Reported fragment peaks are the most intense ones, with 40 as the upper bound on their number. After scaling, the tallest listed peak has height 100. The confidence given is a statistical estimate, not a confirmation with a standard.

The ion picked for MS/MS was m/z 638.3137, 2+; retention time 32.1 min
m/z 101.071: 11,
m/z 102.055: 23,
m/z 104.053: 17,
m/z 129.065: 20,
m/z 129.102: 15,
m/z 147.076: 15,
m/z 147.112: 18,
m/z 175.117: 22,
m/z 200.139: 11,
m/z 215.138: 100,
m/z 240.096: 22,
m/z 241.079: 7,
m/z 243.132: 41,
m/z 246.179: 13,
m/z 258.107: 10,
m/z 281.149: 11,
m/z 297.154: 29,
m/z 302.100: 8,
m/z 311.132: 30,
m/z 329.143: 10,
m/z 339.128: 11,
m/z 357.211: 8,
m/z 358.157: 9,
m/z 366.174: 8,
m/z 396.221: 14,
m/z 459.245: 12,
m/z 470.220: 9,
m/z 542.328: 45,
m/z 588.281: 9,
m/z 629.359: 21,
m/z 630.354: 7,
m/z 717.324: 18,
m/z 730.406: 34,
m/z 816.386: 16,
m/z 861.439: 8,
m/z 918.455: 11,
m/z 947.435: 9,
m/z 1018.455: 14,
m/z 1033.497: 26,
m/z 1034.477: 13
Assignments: Q immonium at 101.071; E immonium at 102.055; M immonium at 104.053; y1-H2O at 129.102; y1 at 147.112; a2 at 215.138; b2 at 243.132; y2 at 246.179; int(PAQ) at 297.154; y3-NH3 at 357.211; b3 at 358.157; int(PAQV) at 396.221; y5 at 542.328; y6 at 629.359; y7 at 730.406; y8 at 861.439; y9 at 918.455; y10 at 1033.497
Sequence: LEDGMTSPAQVK [near certain, 99%]
Formula: C53H90N14O20S | Theoretical neutral mass: 1274.6177 Da | Error: -3.8 ppm | Share of listed intensity explained: 60% | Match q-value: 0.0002 | Protein: Pseudouridine synthase (rluB, A0A0K2G9Z3) | Location: 157-168 | Neutral mass: 1274.613 Da
Further peaks fit a co-eluting peptide: EQAMVEEFHR, charge 2, m/z 638.29; its peaks: y1 at 175.117; b2 at 258.107; b3 at 329.143; y3 at 459.245; y5 at 717.324; y7 at 947.435

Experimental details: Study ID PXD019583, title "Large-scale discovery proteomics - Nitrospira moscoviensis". Organism of origin: Nitrospira moscoviensis. Recorded for this sample: run type: fraction series; strain: M-1; genome: NZ_CP011801.1; material: cells; medium: NOB mineral salts medium with nitrite; setting: membrane bioreactor, steady state; extract: soluble protein fraction, high pH reversed-phase fractionated; fraction: high pH fraction 2. Digestion enzyme: trypsin. Instrument | Q Exactive.